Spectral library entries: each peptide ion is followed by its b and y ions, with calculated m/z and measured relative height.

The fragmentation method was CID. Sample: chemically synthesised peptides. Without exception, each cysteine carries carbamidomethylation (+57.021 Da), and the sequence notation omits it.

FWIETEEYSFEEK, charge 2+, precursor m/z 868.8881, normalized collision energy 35
	1403.621,100 = y11
	1290.537,88 = y10
	1161.495,69 = y9
	334.155,56 = b2
	1060.447,45 = y8
	639.298,44 = y5
	931.404,43 = y7
	802.362,42 = y6
	1098.478,23 = b8
	552.266,20 = y4
	447.239,17 = b3
	576.282,16 = b4
	806.372,15 = b6
	935.415,15 = b7
	677.329,10 = b5
	1185.510,10 = b9
	405.198,8 = y3
	702.314,8 = y11++
	1461.621,8 = b11
	1332.578,6 = b10
	1590.663,6 = b12
	276.155,3 = y2
	530.727,1 = y8++

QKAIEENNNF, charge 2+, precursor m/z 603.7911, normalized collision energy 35
	521.252,100 = b9++
	570.325,42 = b5
	699.367,27 = b6
	508.215,26 = y4
	441.282,19 = b4
	637.258,19 = y5
	927.453,16 = b8
	813.410,15 = b7
	766.300,14 = y6
	394.172,10 = y3
	280.129,7 = y2
	539.762,5 = y9++
	1041.496,4 = b9
	257.161,1 = b2

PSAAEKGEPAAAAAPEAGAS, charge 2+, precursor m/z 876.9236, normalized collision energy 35
	1222.606,100 = b14
	531.241,59 = y6
	1151.569,45 = b13
	770.368,42 = b8
	824.402,38 = b19++
	983.479,37 = y12
	1009.495,25 = b11
	602.278,23 = y7
	760.373,20 = b17++
	1080.532,17 = b12
	788.884,14 = b18++
	815.389,14 = y10
	867.421,10 = b9
	673.315,9 = y8
	724.854,9 = b16++
	744.352,9 = y9
	938.458,8 = b10
	584.304,7 = b6
	828.397,7 = y19++
	576.288,5 = b13++
	456.209,3 = b5
	784.881,3 = y18++
	1297.638,3 = y15
	641.325,2 = b7
	749.363,2 = y17++
	1169.543,2 = y14
	611.807,1 = b14++
	660.333,1 = b15++
	1448.702,1 = b16
	1497.718,1 = y17

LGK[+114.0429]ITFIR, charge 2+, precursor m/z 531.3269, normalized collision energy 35
	446.274,100 = y6++
	649.403,93 = y5
	474.785,77 = y7++
	413.251,70 = b3
	536.319,47 = y4
	435.271,35 = y3
	325.205,18 = y5++
	887.535,18 = b7
	288.203,17 = y2
	175.119,16 = y1
	526.335,15 = b4
	627.382,15 = b5
	774.451,8 = b6
	948.562,8 = y7
	891.541,5 = y6
	387.729,2 = b6++
	444.271,1 = b7++

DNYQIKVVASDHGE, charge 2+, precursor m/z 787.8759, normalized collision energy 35
	714.305,100 = y7
	730.362,96 = y13++
	941.469,92 = y9
	615.237,62 = y6
	813.374,51 = y8
	1054.553,50 = y10
	1233.611,39 = b11
	861.446,38 = b7
	960.515,33 = b8
	544.200,29 = y5
	634.283,29 = b5
	685.839,29 = b12++
	673.341,24 = y12++
	617.309,22 = b11++
	342.141,21 = y3
	521.199,19 = b4
	1031.552,19 = b9
	393.140,14 = b3
	1182.611,12 = y11
	1118.584,11 = b10
	457.168,10 = y4
	527.780,9 = y10++
	591.809,7 = y11++
	230.077,5 = b2
	762.378,3 = b6
	1345.675,3 = y12
	357.656,2 = y7++
	407.190,2 = y8++
	480.761,2 = b8++
	471.238,1 = y9++
	516.280,1 = b9++

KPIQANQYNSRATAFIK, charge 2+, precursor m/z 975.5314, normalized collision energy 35
	902.479,100 = b16++
	911.484,100 = y16++
	845.937,51 = b15++
	943.500,36 = b8
	893.520,24 = y8
	806.488,17 = y7
	1483.765,15 = y13
	1611.824,13 = y14
	772.402,12 = b14++
	1412.728,11 = y12
	862.958,10 = y15++
	1170.627,10 = y10
	1007.563,6 = y9
	1543.798,6 = b14
	736.884,5 = b13++
	1298.685,5 = y11
	407.265,4 = y3
	650.387,4 = y6
	780.436,4 = b7
	339.239,3 = b3
	478.302,3 = y4
	538.335,3 = b5
	652.378,3 = b6
	1057.542,3 = b9
	1300.676,3 = b11
	1472.760,3 = b13
	1724.908,3 = y15
	579.350,2 = y5
	742.386,2 = y13++
	1144.575,2 = b10
	1371.713,2 = b12
	1690.866,2 = b15
	1821.961,1 = y16

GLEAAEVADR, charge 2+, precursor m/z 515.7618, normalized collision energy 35
	589.294,100 = y5
	660.331,84 = y6
	361.183,80 = y3
	731.368,70 = y7
	460.251,64 = y4
	442.230,62 = b5
	290.146,57 = y2
	670.341,55 = b7
	741.378,55 = b8
	571.272,47 = b6
	430.709,42 = y8++
	860.411,37 = y8
	371.193,30 = b4
	171.113,25 = b2
	300.155,20 = b3
	856.405,10 = b9
	175.119,9 = y1
	487.251,2 = y9++
	295.151,1 = y5++
	330.669,1 = y6++

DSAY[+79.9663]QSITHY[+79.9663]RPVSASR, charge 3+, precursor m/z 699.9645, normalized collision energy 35
	627.293,100 = y10++
	727.351,62 = y12++
	912.895,49 = y14++
	683.835,36 = y11++
	576.769,33 = y9++
	508.240,25 = y8++
	616.341,24 = y6
	948.414,21 = y15++
	663.726,19 = b10++
	741.776,18 = b11++
	517.133,13 = b4
	791.380,11 = y13++
	918.871,8 = b15++
	420.220,7 = y4
	645.192,7 = b5
	386.725,5 = y7++
	274.103,4 = b3
	839.837,4 = b13++
	962.387,4 = b16++
	1083.414,4 = b9
	1253.579,4 = y10
	262.151,2 = y2
	519.289,2 = y5
	542.211,2 = b9++
	732.224,2 = b6
	772.442,2 = y7
	845.308,2 = b7
	883.353,2 = b14++
	946.355,2 = b8
	260.148,1 = y5++
	333.188,1 = y3
	1015.472,1 = y8